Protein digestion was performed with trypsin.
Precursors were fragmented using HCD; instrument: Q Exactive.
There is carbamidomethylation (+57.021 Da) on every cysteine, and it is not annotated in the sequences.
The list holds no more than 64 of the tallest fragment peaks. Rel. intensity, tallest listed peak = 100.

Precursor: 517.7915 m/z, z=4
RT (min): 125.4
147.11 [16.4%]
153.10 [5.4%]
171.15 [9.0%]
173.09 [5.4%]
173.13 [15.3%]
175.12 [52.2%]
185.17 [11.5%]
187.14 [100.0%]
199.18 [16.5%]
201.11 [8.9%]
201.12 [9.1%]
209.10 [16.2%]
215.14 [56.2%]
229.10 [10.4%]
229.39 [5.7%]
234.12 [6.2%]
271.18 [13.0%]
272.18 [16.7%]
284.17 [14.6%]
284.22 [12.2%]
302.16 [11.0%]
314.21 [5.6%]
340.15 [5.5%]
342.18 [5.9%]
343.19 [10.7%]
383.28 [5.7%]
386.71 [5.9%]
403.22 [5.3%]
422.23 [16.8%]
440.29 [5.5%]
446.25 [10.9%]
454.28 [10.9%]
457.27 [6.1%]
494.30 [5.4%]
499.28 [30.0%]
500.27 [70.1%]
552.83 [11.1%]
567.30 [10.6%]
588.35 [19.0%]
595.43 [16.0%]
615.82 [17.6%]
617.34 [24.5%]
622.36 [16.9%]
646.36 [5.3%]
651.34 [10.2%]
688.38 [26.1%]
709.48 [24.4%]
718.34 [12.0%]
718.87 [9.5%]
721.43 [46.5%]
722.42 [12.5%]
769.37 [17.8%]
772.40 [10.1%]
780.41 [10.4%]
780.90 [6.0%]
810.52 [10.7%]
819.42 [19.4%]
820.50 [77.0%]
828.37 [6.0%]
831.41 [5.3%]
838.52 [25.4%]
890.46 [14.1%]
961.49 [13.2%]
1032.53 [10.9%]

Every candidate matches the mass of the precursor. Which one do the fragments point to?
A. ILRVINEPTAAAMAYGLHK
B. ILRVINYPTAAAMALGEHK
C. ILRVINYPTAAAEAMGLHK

A
A count of matched b and y ions gives 15 for A, 5 for B and 6 for C.

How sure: confident
Ions assigned:
- y1, 147.11
- y2, 284.17
- y4, 454.28
- y5, 617.34
- y6, 688.38
- y7, 819.42
- y8, 890.46
- y9, 961.49
- y10, 1032.53
- y11(2+), 567.30
- y12(2+), 615.82
- b3, 383.28
- b5, 595.43
- b6, 709.48
- b7, 838.52
- b7-H2O, 820.50
- a2, 199.18
- a7, 810.52